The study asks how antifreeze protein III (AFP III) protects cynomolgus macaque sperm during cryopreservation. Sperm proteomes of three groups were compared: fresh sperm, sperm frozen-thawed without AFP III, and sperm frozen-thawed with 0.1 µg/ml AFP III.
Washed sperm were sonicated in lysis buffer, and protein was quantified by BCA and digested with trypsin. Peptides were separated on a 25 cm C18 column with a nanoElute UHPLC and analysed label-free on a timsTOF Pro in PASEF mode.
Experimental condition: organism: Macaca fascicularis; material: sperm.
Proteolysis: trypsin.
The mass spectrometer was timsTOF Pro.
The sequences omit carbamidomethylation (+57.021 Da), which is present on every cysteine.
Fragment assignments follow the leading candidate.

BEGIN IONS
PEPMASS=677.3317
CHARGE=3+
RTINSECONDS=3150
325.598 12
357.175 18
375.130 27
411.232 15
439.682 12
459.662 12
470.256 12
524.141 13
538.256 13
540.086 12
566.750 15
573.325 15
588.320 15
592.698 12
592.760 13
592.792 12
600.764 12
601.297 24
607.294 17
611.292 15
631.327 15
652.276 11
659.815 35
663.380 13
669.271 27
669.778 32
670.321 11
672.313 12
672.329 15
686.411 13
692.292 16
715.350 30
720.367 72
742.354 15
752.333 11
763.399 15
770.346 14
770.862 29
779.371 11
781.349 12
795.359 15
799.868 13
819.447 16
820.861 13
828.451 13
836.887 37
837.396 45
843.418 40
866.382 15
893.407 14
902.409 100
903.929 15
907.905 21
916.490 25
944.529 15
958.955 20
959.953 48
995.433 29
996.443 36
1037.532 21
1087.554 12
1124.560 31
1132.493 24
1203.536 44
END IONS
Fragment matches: 538.256 y4 | 795.359 y6 +QE | 866.382 y7 +A | 995.433 y8 +E | 1132.493 y9 +H | 566.750 y9²⁺ | 1203.536 y10 +A | 715.350 y12²⁺ +LI | 779.371 y13²⁺ +Q | 836.887 y14²⁺ +D | 902.409 y15²⁺ +M | 958.955 y16²⁺ +L | 601.297 b5 | 770.862 y13-NH3²⁺ | 893.407 y15-H2O²⁺ | 357.175 int(DQL) | 375.130 int(MDQ) | 470.256 int(DQLI) | 837.396 y14²⁺+i | 996.443 y8+i
Likeliest peptide: LLMDQLIAHEAQEEAYR
Posterior probability: 0.99
Theoretical neutral mass: 2028.9939 Da
Error: -10.1 ppm
Matched intensity: 41%
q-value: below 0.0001
Measured neutral mass: 2028.973 Da
Residues the ladder does not order: Q12-E13, E14-R17